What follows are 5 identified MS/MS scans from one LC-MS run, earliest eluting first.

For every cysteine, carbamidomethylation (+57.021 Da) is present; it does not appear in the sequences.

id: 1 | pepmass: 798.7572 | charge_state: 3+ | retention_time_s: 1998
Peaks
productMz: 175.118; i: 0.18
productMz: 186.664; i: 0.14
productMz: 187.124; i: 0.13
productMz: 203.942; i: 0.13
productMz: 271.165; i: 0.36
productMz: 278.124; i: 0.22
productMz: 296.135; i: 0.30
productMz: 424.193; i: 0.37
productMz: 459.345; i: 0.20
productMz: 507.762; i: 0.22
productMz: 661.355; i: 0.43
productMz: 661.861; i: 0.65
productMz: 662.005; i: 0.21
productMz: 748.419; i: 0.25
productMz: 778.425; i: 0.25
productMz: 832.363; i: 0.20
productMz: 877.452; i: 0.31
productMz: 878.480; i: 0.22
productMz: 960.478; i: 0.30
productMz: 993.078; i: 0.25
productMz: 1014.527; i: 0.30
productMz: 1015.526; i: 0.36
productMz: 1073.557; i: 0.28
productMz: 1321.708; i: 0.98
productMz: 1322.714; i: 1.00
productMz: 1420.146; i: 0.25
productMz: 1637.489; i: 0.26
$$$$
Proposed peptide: ASHPGPHYLLPPIHEVIHSHR - very likely
Fragment assignments: y1 = 175.118, b3-H2O = 278.124, b3 = 296.135, b8^2+ = 424.193, y8^2+ = 507.762, y11^2+ = 661.355, y11^2+ 13C = 661.861, y6 = 748.419, y7 = 877.452, b9 = 960.478, y8 = 1014.527, y8 13C = 1015.526, b10 = 1073.557, y11 = 1321.708, y11 13C = 1322.714

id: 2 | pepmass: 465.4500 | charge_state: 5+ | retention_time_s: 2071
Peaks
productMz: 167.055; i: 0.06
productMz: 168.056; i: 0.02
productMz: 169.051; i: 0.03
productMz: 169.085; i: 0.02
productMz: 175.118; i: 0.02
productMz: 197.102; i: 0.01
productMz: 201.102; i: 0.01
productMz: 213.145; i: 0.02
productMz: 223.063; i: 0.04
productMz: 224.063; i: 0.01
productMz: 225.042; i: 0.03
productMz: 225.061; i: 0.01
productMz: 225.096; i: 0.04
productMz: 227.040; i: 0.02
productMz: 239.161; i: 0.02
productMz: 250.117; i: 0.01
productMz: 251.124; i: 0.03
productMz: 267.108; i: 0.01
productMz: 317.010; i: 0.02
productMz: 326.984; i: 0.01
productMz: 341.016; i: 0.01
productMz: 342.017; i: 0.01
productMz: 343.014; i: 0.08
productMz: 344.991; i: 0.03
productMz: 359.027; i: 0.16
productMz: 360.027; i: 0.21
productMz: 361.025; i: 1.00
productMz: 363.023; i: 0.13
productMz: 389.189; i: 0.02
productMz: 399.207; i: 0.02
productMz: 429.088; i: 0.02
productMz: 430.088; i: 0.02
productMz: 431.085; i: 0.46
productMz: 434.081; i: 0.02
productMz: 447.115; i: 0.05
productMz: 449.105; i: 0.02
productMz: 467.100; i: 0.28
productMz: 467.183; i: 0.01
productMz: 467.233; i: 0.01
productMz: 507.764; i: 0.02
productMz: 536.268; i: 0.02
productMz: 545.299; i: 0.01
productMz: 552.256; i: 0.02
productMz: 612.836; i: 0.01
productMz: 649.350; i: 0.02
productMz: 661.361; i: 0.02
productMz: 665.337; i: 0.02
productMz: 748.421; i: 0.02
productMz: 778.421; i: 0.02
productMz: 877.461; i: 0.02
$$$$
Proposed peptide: SHPGPHYLLPPIHEVIHSHR - very likely
Fragment assignments: y1 = 175.118, a2 = 197.102, b2 = 225.096, y3 = 399.207, y8^2+ = 507.764, y4 = 536.268, y10^2+ = 612.836, y5 = 649.350, y11^2+ = 661.361, y6 = 748.421, y7 = 877.461

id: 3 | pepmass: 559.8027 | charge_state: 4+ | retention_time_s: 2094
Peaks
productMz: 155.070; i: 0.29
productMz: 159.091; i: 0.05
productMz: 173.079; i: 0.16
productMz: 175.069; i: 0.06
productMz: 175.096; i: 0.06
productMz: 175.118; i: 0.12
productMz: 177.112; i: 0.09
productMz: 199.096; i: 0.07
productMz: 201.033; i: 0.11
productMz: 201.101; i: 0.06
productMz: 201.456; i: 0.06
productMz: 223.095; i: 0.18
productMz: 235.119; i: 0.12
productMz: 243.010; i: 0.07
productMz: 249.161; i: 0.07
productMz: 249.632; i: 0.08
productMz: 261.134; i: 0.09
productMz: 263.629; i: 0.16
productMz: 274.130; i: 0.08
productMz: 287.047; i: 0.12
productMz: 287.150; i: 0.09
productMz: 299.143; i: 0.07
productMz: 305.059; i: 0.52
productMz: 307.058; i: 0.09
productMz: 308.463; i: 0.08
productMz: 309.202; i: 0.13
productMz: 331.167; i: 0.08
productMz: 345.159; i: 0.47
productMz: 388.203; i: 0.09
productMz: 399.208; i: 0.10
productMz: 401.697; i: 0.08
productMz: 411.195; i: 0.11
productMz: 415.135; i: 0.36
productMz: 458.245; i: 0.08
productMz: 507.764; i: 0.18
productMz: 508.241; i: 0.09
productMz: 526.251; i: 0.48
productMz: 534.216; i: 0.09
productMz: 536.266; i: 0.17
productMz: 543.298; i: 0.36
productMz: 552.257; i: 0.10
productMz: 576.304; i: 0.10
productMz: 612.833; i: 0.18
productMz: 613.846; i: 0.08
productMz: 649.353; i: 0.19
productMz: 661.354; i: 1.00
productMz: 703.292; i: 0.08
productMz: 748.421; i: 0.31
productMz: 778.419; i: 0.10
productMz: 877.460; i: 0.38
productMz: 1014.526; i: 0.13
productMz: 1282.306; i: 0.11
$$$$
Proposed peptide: HPGPHYLLPPIHEVIHSHR - near certain
Fragment assignments: y1 = 175.118, b2 = 235.119, b5^2+ = 263.629, b3-H2O = 274.130, b6^2+ = 345.159, y3 = 399.208, b7^2+ = 401.697, b8^2+ = 458.245, y8^2+ = 507.764, b5-H2O = 508.241, b5 = 526.251, y4 = 536.266, PGPHY internal = 552.257, y10^2+ = 612.833, y5 = 649.353, y11^2+ = 661.354, y6 = 748.421, y7 = 877.460, y8 = 1014.526

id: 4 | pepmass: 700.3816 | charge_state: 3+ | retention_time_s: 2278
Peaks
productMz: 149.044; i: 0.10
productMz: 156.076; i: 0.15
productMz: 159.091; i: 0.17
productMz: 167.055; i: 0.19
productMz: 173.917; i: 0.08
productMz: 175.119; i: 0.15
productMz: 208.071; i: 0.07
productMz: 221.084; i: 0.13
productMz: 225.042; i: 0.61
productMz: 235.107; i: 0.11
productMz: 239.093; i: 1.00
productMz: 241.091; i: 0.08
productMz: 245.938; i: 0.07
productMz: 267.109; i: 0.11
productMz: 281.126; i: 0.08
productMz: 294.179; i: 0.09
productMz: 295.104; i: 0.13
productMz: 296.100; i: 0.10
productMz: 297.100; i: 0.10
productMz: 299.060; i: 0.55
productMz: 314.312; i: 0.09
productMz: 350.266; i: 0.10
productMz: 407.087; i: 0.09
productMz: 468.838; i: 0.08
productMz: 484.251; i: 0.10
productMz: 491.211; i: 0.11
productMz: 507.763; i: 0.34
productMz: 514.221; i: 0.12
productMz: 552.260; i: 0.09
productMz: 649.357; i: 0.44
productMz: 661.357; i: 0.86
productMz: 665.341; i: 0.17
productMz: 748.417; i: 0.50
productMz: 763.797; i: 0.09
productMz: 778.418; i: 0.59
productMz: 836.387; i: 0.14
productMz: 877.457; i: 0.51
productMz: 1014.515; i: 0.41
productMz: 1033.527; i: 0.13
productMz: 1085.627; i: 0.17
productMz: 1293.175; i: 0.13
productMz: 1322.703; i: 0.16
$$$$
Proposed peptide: PGPHYLLPPIHEVIHSHR - very likely
Fragment assignments: y1 = 175.119, HE internal = 267.109, y8^2+ = 507.763, b5 = 552.260, y5 = 649.357, y11^2+ = 661.357, b6 = 665.341, y6 = 748.417, b7 = 778.418, y7 = 877.457, y8 = 1014.515, b10 = 1085.627

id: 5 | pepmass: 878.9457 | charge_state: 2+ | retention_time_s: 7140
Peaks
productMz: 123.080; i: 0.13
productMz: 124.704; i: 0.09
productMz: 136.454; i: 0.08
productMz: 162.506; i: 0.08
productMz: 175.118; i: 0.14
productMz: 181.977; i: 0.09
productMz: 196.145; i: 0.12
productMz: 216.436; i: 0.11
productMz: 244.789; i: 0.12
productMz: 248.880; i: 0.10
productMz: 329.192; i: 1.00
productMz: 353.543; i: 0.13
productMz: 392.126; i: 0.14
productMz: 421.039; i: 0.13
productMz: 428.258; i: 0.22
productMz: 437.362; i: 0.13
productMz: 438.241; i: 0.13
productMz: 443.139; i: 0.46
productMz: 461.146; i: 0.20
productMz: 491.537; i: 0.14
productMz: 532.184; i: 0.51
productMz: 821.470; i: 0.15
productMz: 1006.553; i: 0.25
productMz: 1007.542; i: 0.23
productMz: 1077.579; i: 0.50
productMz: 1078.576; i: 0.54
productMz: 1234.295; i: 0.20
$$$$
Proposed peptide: CFTSALAGQVFFVPGR - very likely
Fragment assignments: y1 = 175.118, y3 = 329.192, y4 = 428.258, y7 = 821.470, y9 = 1006.553, y10 = 1077.579, y10 13C = 1078.576

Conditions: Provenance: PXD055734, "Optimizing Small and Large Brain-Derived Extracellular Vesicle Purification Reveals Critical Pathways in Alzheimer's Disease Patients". The sample derives from Homo sapiens. Proteins were cut into peptides with trypsin. Tandem mass spectra were obtained on Q Exactive by means of HCD fragmentation.